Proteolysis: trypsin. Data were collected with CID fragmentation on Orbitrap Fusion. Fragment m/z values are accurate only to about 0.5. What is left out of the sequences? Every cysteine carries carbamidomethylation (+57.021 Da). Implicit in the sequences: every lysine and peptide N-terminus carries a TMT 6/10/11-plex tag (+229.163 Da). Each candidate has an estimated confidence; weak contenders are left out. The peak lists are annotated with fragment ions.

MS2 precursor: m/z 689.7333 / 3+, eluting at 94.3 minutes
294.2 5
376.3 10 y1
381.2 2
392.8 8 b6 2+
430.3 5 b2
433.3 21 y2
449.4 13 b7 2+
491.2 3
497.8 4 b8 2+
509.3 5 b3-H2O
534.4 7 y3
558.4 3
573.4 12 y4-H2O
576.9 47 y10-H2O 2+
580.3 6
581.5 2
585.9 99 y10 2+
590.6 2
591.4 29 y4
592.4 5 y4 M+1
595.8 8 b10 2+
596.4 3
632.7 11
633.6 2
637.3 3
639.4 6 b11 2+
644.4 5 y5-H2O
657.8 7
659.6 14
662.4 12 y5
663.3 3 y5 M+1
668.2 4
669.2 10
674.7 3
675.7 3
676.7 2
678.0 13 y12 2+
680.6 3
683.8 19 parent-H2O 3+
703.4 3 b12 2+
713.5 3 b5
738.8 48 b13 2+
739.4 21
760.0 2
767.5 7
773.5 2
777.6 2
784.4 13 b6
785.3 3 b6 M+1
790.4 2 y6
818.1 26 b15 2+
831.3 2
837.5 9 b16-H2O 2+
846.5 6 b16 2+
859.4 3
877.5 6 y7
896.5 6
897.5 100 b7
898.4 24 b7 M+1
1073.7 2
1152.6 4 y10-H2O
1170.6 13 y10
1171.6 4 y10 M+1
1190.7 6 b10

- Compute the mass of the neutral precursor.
  Using (m/z − 1.00728) × 3, the mass is 2066.178 Da.

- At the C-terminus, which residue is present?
  That is lysine (K).

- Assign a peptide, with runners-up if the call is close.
  LSPGEALPPVSQAGTGK
Est. probability: 0.99

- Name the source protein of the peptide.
  Tensin-2 (TNS2, Q63HR2), residues 940 to 956.

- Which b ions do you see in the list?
  b2, b5, b6, b7, b8, b10, b11, b12, b13, b15 and b16.